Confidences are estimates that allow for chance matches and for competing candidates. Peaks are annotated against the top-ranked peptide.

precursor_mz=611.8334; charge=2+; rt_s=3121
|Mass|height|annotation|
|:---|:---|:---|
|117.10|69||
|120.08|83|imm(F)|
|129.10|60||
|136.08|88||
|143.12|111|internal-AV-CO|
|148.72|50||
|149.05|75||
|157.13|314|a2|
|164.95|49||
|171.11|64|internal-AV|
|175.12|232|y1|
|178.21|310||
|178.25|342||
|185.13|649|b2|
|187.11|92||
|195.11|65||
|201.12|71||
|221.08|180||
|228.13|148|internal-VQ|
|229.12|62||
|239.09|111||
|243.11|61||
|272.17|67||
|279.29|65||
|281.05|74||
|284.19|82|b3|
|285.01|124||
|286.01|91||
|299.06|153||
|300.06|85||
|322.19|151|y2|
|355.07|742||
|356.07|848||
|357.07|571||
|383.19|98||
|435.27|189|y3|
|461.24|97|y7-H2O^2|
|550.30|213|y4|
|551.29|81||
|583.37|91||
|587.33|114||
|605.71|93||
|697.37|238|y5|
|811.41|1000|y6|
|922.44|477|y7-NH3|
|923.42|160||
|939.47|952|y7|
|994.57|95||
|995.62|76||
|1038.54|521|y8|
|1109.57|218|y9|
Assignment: LAVQNFDIFR
How sure: 0.99
Elemental formula: C57H87N15O15
Measured neutral mass: 1221.652 Da
Stretches of unproven order: none

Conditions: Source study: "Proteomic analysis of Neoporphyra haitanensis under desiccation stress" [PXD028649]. The biological material was derived from Pyropia haitanensis. Sample details: material: thalli; treatment: desiccation to 5% relative water content. Protein cleavage by trypsin. Run on Orbitrap Fusion Lumos, fragmented with HCD.